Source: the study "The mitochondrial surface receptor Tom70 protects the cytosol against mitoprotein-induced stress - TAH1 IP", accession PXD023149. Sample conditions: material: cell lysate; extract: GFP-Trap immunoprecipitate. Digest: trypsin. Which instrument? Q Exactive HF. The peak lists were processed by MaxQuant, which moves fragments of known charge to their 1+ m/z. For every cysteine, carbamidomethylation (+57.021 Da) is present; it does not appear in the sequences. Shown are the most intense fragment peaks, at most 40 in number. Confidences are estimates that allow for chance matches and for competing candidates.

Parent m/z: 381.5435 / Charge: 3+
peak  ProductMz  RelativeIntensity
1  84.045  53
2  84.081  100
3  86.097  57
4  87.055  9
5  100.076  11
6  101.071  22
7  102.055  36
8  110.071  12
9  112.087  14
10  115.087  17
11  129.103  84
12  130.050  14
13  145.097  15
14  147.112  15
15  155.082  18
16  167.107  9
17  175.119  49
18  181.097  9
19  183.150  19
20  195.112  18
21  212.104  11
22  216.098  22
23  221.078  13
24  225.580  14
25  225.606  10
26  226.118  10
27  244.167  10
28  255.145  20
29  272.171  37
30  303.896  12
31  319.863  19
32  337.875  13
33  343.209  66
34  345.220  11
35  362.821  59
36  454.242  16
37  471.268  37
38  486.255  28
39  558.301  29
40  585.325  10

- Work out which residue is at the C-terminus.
  R = arginine.

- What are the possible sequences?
  KVEEVSQAPR [0.99]

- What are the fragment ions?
  E-H2O immonium 84.045
K-NH3 immonium 84.081
Q immonium 101.071
E immonium 102.055
R-NH3 immonium 112.087
y1 175.119
y2-NH3 255.145
y2 272.171
y3 343.209
y4-NH3 454.242
y4 471.268
b4 486.255
y5 558.301
b5 585.325

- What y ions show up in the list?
  y1, y2, y3, y4 and y5.

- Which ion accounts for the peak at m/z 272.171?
  The ion at m/z 272.171 is y2, corresponding to the last 2 residues (PR), charge 1+.

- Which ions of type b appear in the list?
  b4 and b5.